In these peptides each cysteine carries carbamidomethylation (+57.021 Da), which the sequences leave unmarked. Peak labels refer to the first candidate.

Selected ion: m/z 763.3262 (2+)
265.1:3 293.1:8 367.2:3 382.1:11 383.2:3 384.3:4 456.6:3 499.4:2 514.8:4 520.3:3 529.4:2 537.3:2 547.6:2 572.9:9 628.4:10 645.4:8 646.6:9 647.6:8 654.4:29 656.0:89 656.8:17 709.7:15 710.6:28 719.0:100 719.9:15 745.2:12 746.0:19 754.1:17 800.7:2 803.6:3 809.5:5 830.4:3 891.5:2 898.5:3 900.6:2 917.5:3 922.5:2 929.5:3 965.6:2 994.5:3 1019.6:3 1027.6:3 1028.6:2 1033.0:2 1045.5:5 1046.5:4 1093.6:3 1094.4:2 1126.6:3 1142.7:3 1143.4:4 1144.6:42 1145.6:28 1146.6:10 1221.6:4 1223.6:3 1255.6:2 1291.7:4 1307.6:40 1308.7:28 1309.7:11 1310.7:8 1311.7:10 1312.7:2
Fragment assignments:
  382.1 y3
  898.5 y7
  1142.7 y9
  656.0 y11^2
  384.3 b4
  499.4 b5
  628.4 b6
  917.5 b8
  1045.5 b9
  1144.6 b10
  572.9 b10^2
  1307.6 b11
  654.4 b11^2
  719.0 b12^2
  367.2 b4-NH3
  1126.6 b10-H2O
  383.2 y3 M+1
  1145.6 b10 M+1
  1308.7 b11 M+1
Top candidate: TNPADEECKVYEA, very strong, 99%
Modifications: only the fixed ones
Share of listed intensity explained: 60%
Cleavages seen: 9 of 12
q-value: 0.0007
Order not fixed by the main ion series: T1-N2, P3-A4, E7-C8

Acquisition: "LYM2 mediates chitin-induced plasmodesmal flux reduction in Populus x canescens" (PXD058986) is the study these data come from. Sample organism: Populus tremula x Populus alba. Recorded for this sample: strain: INRA 717-1B4; material: leaf; extract: chitin bead affinity pull-down, SDS-PAGE gel slice in-gel tryptic digest. Proteins were digested with trypsin. MS used: LTQ Orbitrap Velos. Fragments were measured at unit resolution, so match them within 0.5 m/z.